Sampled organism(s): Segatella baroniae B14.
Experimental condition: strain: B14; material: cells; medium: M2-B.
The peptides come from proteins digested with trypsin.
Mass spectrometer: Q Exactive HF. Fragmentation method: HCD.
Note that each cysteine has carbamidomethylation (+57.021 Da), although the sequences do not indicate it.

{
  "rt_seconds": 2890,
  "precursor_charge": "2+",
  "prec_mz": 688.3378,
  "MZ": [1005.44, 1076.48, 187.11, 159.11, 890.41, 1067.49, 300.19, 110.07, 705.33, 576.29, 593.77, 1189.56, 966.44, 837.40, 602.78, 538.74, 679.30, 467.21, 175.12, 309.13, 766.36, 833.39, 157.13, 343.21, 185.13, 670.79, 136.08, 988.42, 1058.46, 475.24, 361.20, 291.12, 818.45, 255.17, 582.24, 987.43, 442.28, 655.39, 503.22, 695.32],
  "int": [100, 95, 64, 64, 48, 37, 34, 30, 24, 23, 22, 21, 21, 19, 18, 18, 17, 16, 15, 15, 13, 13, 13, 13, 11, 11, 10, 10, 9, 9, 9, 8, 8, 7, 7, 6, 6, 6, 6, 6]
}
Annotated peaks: 1005.44 y8; 1076.48 y9; 187.11 b2; 159.11 a2; 890.41 y7; 300.19 b3; 705.33 y5; 576.29 y4; 1189.56 y10; 538.74 y9 2+; 175.12 y1; 833.39 y6; 157.13 int(IA-CO); 185.13 int(IA); 988.42 y8-NH3; 1058.46 y9-H2O; 475.24 y3; 361.20 y2; 987.43 y8-H2O; 503.22 y8 2+
Peptide call: SVIAN[+0.9840]GQETNWR
Probability: 0.90
PTMs: deamidation on N5; Calculated mass: 1374.6528 Da; Precursor mass error: +6.0 ppm; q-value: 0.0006; Species: Segatella baroniae; Precursor neutral mass: 1374.661 Da